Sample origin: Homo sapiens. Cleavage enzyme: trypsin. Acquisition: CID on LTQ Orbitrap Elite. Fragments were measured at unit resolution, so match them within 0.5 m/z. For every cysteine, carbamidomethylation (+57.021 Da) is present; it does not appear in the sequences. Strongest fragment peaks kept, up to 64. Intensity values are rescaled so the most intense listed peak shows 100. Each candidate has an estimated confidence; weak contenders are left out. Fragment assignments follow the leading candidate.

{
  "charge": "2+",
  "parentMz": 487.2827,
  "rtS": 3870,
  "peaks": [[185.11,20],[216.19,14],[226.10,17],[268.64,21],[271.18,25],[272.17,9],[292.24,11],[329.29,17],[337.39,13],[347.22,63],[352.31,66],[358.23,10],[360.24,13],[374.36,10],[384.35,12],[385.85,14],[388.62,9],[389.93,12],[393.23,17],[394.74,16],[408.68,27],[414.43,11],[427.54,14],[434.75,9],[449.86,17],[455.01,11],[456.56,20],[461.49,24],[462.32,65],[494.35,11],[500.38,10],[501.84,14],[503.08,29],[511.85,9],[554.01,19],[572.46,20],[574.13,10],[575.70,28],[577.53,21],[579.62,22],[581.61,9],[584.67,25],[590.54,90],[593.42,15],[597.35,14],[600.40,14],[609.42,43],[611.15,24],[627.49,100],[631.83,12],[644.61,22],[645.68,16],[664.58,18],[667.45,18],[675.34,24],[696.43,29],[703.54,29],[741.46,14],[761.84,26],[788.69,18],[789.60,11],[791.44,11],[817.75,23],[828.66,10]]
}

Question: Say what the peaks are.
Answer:
m/z 627.49: b5
m/z 590.54: y5
m/z 352.31: y6^2
m/z 462.32: y4
m/z 347.22: y3
m/z 609.42: b5-18
m/z 703.54: y6
m/z 271.18: b2
m/z 384.35: b3
m/z 494.35: b4-18

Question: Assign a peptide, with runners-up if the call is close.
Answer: (+27.99)-ELLKDLSK (prob. 90%)

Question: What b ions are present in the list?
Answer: b2, b3 and b5.